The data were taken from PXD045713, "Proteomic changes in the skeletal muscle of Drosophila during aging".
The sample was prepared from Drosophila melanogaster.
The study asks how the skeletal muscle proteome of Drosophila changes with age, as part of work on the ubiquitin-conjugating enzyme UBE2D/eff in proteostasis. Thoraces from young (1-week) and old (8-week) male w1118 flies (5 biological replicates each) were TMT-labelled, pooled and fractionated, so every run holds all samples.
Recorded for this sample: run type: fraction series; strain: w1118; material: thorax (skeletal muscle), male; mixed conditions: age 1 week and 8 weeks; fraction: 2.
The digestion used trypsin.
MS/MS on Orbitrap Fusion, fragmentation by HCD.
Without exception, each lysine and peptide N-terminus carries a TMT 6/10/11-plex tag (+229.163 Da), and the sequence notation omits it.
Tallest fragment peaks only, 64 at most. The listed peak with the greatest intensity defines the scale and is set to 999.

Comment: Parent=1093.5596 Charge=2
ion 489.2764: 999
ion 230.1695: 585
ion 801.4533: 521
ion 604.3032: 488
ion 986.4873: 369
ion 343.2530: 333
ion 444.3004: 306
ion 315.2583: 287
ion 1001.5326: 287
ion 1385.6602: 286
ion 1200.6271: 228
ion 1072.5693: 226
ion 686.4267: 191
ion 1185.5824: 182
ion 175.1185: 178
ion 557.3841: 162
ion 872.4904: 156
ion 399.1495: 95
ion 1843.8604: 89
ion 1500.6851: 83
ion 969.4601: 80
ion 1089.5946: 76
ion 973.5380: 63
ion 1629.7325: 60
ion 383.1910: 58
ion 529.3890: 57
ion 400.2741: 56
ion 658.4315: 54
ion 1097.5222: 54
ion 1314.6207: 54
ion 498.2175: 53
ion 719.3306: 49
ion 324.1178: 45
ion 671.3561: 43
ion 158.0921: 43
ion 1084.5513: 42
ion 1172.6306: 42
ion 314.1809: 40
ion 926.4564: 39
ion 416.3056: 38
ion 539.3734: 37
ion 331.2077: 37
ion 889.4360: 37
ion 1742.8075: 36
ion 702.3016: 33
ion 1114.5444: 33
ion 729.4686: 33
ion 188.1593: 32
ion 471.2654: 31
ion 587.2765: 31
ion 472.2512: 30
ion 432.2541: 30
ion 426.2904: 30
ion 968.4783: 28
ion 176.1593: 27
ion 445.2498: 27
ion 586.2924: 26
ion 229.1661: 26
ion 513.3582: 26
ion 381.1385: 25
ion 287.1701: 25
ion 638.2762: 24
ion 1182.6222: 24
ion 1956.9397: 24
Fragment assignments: 175.1185 [y1], 331.2077 [y3], 432.2541 [y4], 489.2764 [y5], 604.3032 [y6], 719.3306 [y7], 889.4360 [y9], 986.4873 [y10], 1114.5444 [y11], 1185.5824 [y12], 1314.6207 [y13], 1385.6602 [y14], 1500.6851 [y15], 1629.7325 [y16], 1742.8075 [y17], 1843.8604 [y18], 343.2530 [b1], 444.3004 [b2], 557.3841 [b3], 686.4267 [b4], 801.4533 [b5], 872.4904 [b6], 1001.5326 [b7], 1072.5693 [b8], 1200.6271 [b9], 158.0921 [y1-NH3], 314.1809 [y3-NH3], 471.2654 [y5-H2O], 472.2512 [y5-NH3], 586.2924 [y6-H2O], 587.2765 [y6-NH3], 702.3016 [y7-NH3], 968.4783 [y10-H2O], 969.4601 [y10-NH3], 1097.5222 [y11-NH3], 426.2904 [b2-H2O], 539.3734 [b3-H2O], 1182.6222 [b9-H2O], 315.2583 [a1], 416.3056 [a2], 529.3890 [a3], 658.4315 [a4], 973.5380 [a7], 1172.6306 [a9], 1084.5513 [p-H2O 2+], 383.1910 [int(PGID)], 498.2175 [int(PGIDD)], 230.1695 [whole tag]
Proposed peptides:
#1 ITLEDAEAQPGIDDGTGVR: 0.99
Mods: only the fixed ones; Theoretical neutral mass: 2185.1065 Da; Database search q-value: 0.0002; Source protein: RH62530p (Listericin, Q8MYT6); Position in protein: 28-46; Species: Drosophila melanogaster; Order not shown by the fragments: G11-I12, G17-V18